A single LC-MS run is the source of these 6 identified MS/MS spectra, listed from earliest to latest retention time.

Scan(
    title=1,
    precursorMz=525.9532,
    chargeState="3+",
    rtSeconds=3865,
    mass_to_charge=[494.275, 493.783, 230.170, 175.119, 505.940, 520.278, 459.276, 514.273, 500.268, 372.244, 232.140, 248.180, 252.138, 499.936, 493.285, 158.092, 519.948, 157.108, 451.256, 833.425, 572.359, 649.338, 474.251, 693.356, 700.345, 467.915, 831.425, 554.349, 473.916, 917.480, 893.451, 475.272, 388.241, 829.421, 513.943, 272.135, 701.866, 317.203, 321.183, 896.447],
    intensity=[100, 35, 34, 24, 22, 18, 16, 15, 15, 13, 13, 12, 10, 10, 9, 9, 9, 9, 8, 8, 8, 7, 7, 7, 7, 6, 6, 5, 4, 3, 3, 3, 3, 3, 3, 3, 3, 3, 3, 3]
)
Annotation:
  175.119 y1 +R
  232.140 y2 +G
  388.241 y3 +R
  252.138 y4^2 +D
  372.244 b2 +[TMT6plex]-AA
  459.276 b3 +S
  572.359 b4 +L
  917.480 b7 +TED
  157.108 y1-18
  158.092 y1-17
  321.183 y5-18^2
  554.349 b4-18
  519.948 prec-18^3
  520.278 prec-17^3
  230.170 tag ion
Call: [TMT6plex]-AASLTEDRDRGR [confident]
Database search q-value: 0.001

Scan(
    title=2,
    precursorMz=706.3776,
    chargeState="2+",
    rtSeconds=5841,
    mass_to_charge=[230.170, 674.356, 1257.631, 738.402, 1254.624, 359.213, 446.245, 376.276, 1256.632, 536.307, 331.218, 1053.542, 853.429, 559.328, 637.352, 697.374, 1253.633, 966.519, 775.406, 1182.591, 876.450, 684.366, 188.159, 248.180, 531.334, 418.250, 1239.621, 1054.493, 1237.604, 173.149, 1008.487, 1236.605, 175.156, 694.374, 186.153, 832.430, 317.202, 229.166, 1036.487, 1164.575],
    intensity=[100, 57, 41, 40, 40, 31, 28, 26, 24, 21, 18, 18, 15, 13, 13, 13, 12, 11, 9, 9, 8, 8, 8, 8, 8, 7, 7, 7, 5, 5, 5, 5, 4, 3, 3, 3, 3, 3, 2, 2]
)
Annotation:
  376.276 y1 +K[TMT6plex]
  536.307 y2 +C[Carbamidomethyl]
  637.352 y3 +T
  738.402 y4 +T
  853.429 y5 +D
  966.519 y6 +L
  1053.542 y7 +S
  359.213 b1 +[TMT6plex]-E
  446.245 b2 +S
  559.328 b3 +L
  674.356 b4 +D
  775.406 b5 +T
  876.450 b6 +T
  1036.487 b7 +C[Carbamidomethyl]
  331.218 a1
  418.250 a2
  531.334 a3
  1008.487 a7
  697.374 prec-18^2
  230.170 tag ion
Call: [TMT6plex]-ESLDTTC[Carbamidomethyl]K[TMT6plex] [confident]
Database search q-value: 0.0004

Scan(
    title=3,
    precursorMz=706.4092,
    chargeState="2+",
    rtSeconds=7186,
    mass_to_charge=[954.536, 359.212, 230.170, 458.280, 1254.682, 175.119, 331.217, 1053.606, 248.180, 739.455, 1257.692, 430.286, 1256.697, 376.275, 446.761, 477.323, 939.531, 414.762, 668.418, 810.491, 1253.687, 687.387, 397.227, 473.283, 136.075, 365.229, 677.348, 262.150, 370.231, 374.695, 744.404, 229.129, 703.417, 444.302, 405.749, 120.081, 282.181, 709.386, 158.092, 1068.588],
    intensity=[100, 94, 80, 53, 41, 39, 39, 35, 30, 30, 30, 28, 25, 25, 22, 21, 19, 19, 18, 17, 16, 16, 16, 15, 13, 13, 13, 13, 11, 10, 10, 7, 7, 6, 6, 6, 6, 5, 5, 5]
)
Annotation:
  175.119 y1 +R
  473.283 y4 +QVA
  744.404 y7 +AAE
  954.536 y9 +PL
  1053.606 y10 +V
  359.212 b1 +[TMT6plex]-E
  458.280 b2 +V
  668.418 b4 +PL
  739.455 b5 +A
  810.491 b6 +A
  939.531 b7 +E
  158.092 y1-17
  229.129 y2-17
  331.217 a1
  430.286 a2
  282.181 internal-PLA
  230.170 tag ion
Call: [TMT6plex]-EVPLAAEQVAR [confident]
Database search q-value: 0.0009

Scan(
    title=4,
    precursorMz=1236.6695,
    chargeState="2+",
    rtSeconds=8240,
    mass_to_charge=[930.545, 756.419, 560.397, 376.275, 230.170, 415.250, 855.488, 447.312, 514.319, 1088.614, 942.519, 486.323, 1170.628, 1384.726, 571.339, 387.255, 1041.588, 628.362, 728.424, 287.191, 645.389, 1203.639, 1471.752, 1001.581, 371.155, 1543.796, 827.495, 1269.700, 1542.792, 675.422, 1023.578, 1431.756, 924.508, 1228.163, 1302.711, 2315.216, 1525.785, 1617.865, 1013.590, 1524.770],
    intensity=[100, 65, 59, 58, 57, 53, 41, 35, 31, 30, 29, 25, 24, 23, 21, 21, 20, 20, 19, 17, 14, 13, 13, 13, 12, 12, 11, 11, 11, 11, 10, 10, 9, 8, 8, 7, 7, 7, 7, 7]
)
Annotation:
  376.275 y1 +K[TMT6plex]
  447.312 y2 +A
  560.397 y3 +L
  675.422 y4 +D
  930.545 y7 +PGT
  1001.581 y8 +A
  1088.614 y9 +S
  1203.639 y10 +D
  1302.711 y11 +V
  1431.756 y12 +E
  1617.865 y14 +SV
  287.191 b1 +[TMT6plex]-G
  415.250 b2 +Q
  514.319 b3 +V
  571.339 b4 +G
  628.362 b5 +G
  756.419 b6 +Q
  855.488 b7 +V
  942.519 b8 +S
  1041.588 b9 +V
  1170.628 b10 +E
  1269.700 b11 +V
  1384.726 b12 +D
  1471.752 b13 +S
  1542.792 b14 +A
  924.508 b8-18
  1023.578 b9-18
  387.255 a2
  486.323 a3
  728.424 a6
  827.495 a7
  1013.590 a9
  1228.163 prec-17^2
  371.155 internal-DSAP
  230.170 tag ion
  1543.796 b14 iso1
Call: [TMT6plex]-GQVGGQVSVEVDSAPGTDLAK[TMT6plex] [confident]
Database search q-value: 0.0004

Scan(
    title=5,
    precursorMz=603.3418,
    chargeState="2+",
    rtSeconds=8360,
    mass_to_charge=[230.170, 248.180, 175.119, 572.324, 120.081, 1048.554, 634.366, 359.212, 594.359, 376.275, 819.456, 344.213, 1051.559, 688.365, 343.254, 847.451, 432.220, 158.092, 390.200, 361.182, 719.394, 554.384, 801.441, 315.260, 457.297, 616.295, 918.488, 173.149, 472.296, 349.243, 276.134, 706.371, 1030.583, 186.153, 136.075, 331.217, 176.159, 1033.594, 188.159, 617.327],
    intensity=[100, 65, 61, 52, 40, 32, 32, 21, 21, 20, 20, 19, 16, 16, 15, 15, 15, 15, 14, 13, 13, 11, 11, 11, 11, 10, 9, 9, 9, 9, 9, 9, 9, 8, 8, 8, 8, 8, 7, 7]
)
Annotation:
  175.119 y1 +R
  634.366 y5
  344.213 b1 +[TMT6plex]-N
  457.297 b2 +L
  572.324 b3 +D
  719.394 b4 +F
  847.451 b5 +Q
  918.488 b6 +A
  158.092 y1-17
  819.456 a5
  120.081 immonium F
  230.170 tag ion
Call: [TMT6plex]-NLDFQALR [probable]
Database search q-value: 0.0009

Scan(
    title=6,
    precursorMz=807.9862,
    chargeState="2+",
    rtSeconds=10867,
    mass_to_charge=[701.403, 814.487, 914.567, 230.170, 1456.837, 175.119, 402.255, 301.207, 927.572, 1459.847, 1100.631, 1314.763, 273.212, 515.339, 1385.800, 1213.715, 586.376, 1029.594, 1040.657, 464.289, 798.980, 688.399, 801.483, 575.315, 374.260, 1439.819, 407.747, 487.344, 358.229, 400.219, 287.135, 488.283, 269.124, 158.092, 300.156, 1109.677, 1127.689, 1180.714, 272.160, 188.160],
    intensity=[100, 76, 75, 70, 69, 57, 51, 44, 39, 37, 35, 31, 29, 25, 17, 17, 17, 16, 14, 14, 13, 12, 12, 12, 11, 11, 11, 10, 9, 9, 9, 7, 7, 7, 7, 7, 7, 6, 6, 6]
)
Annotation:
  175.119 y1 +R
  488.283 y4 +ALE
  575.315 y5 +S
  688.399 y6 +L
  801.483 y7 +I
  914.567 y8 +L
  1029.594 y9 +D
  1100.631 y10 +A
  1213.715 y11 +I
  1314.763 y12 +T
  301.207 b1 +[TMT6plex]-A
  402.255 b2 +T
  515.339 b3 +I
  586.376 b4 +A
  701.403 b5 +D
  814.487 b6 +L
  927.572 b7 +I
  1040.657 b8 +L
  1127.689 b9 +S
  158.092 y1-17
  287.135 y2-17
  400.219 y3-17
  1109.677 b9-18
  1180.714 b10-18
  273.212 a1
  374.260 a2
  487.344 a3
  798.980 prec-18^2
  272.160 internal-LSA
  300.156 internal-IAD
  230.170 tag ion
Call: [TMT6plex]-ATIADLILSALER [confident]
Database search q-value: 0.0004

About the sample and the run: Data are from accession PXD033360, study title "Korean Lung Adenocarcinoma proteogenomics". The sample analysed here came from Homo sapiens. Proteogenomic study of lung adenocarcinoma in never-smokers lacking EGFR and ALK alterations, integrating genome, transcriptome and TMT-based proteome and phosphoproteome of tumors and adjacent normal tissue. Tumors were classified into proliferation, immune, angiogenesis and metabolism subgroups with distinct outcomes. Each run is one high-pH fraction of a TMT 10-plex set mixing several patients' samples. Recorded for this sample: material: lung tissue; clinical group: never-smoker lung adenocarcinoma without EGFR or ALK alteration; extract: tryptic peptides, high-pH reversed-phase fraction, global proteome; fraction: 2. Digestion of the proteins employed trypsin. Acquired on Q Exactive with HCD.